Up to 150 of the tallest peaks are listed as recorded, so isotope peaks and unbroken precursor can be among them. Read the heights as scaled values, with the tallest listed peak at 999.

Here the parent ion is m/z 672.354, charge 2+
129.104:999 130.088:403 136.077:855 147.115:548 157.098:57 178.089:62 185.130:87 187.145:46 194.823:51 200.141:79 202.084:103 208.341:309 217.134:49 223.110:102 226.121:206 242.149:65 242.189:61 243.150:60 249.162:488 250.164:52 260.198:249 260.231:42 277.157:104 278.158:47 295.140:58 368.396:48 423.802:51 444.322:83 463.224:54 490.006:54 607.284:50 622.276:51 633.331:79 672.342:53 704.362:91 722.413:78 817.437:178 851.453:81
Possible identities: none found

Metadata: The sample derives from Borreliella burgdorferi. Conditions of this sample: strain: B31; time: stationary phase; method: Q Exactive.